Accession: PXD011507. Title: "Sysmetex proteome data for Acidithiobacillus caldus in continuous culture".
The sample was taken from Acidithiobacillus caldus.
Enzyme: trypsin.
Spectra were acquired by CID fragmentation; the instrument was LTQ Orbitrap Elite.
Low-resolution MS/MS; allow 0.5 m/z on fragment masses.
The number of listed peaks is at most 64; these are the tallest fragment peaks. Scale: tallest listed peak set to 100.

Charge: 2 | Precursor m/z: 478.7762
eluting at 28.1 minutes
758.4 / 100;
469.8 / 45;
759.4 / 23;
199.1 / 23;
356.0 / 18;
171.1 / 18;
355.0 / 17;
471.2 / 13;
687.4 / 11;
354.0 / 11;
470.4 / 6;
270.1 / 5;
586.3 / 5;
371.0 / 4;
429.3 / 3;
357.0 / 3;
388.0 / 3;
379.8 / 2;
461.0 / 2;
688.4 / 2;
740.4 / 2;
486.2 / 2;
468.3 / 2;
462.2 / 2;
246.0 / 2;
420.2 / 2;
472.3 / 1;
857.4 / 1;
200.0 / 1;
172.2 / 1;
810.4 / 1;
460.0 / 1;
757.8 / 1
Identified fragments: 471.2 is y(5); 586.3 is y(6); 687.4 is y(7); 758.4 is y(8); 379.8 is y(8)^2+; 429.3 is y(9)^2+; 199.1 is b(2); 270.1 is b(3); 486.2 is b(5); 810.4 is b(9); 740.4 is y(8)-H2O; 171.1 is a(2); 469.8 is p-H2O^2+; 472.3 is y(5) M+1; 688.4 is y(7) M+1; 759.4 is y(8) M+1
Top candidate: VVATDPGAVK, confident
Modifications: none; Mass error: +4.2 ppm; Bond coverage: 6 of 9; From protein: Preprotein translocase subunit TatC (BAE27_00980, A0A1E7YRG2); Protein positions: 37-46; Residues whose order the peaks leave open: P6-V9